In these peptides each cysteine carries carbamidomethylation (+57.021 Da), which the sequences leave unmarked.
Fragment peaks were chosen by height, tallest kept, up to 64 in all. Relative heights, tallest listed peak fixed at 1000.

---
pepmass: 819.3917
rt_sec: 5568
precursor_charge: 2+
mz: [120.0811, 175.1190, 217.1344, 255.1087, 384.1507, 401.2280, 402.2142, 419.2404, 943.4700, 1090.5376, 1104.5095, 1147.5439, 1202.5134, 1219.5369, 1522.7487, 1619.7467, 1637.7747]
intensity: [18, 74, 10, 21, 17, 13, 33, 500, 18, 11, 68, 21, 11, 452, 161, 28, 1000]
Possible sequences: {"DREFFYVFDPFR": "almost certain, 99%"}
PTMs: none; Molecular formula: C80H104N18O20; Matched intensity: 98%; Order not fixed by the main ion series: R2-F4, Y6-F8, P10-F11
Assigned peaks: 175.1190 y1; 419.2404 y3; 943.4700 y7; 1090.5376 y8; 1522.7487 y11; 1104.5095 b8; 1219.5369 b9; 401.2280 y3-H2O; 402.2142 y3-NH3; 255.1087 b2-NH3; 384.1507 b3-NH3; 1202.5134 b9-NH3; 1637.7747 precursor; 120.0811 imm(F)

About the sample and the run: organism=Drosophila melanogaster. Recorded for this sample: strain: w1118; material: sperm from seminal vesicles; time: 7 days old; medium: cornmeal medium. The proteins had been digested by trypsin. Mass spectrometer: Q Exactive.